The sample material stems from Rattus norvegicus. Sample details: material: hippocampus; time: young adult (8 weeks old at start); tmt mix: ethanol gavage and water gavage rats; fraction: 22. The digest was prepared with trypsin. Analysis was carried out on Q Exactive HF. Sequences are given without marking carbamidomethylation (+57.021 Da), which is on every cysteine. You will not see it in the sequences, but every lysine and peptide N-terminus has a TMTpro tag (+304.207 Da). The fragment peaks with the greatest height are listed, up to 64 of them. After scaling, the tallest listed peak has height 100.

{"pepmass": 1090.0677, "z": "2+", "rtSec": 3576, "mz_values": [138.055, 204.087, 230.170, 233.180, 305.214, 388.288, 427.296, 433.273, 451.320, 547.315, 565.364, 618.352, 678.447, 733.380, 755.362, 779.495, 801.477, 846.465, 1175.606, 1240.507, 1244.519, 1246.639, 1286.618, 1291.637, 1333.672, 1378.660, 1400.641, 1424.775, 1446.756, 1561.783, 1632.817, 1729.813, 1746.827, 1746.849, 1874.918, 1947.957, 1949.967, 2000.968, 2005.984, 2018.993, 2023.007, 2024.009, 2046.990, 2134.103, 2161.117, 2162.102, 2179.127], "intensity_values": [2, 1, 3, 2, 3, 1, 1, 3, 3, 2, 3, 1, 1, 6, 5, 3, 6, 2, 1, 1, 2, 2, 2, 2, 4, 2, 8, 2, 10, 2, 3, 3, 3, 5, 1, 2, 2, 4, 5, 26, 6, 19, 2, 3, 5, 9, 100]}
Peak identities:
451.320: y1+ +K
565.364: y2+ +N
678.447: y3+ +I
779.495: y4+ +T
1175.606: y7+ +MQD[Cation:Na]
1246.639: y8+ +A
1333.672: y9+ +S
1446.756: y10+ +I
1561.783: y11+ +D
1632.817: y12+ +A
1746.849: y13+ +N
433.273: b1+ +Q
547.315: b2+ +N
618.352: b3+ +A
733.380: b4+ +D
846.465: b5+ +I
1400.641: b10+
2179.127: precursor+
305.214: whole tag
Proposed peptide: QNADISAMQDTINK with a sodium ion in place of a proton (+21.982 Da); the site is not settled
ID confidence: strong
Protein match: Neurofilament light polypeptide (Nefl, P19527)
Location: 341-354
Organism: Rattus norvegicus
Observed mass: 2178.121 Da